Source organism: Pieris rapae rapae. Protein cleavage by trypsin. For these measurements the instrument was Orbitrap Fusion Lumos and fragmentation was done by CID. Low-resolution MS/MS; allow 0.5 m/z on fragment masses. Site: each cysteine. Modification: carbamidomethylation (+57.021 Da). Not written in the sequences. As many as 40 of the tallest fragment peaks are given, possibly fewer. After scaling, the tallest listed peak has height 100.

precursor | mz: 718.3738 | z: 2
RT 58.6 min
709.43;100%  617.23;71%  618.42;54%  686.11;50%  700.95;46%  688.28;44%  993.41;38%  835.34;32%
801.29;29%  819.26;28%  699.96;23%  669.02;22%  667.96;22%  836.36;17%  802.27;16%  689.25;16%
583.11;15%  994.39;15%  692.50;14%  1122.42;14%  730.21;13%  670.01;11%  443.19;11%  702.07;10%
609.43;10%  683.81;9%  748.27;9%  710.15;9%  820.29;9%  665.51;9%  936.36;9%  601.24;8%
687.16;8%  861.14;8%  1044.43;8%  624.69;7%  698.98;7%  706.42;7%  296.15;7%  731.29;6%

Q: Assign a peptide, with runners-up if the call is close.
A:
1) VTLEGTFAPQTGSK, almost certain, 99%

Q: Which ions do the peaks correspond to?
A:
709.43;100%[p-H2O++]  617.23;71%[y6+]  618.42;54%[?]  686.11;50%[?]  700.95;46%[?]  688.28;44%[y7+]  993.41;38%[y10+]  835.34;32%[y8+]
801.29;29%[b8-H2O+]  819.26;28%[b8+]  699.96;23%[?]  669.02;22%[y13++]  667.96;22%[?]  836.36;17%[y8+ isotope]  802.27;16%[b8-H2O+ isotope]  689.25;16%[y7+ isotope]
583.11;15%[b6-H2O+]  994.39;15%[y10+ isotope]  692.50;14%[?]  1122.42;14%[y11+]  730.21;13%[b7-H2O+]  670.01;11%[?]  443.19;11%[b4+]  702.07;10%[?]
609.43;10%[y12-H2O++]  683.81;9%[?]  748.27;9%[b7+]  710.15;9%[?]  820.29;9%[b8+ isotope]  665.51;9%[?]  936.36;9%[y9+]  601.24;8%[b6+]
687.16;8%[?]  861.14;8%[?]  1044.43;8%[b10+]  624.69;7%[?]  698.98;7%[?]  706.42;7%[?]  296.15;7%[b3-H2O+]  731.29;6%[?]

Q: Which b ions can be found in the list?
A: b4, b6, b7, b8 and b10.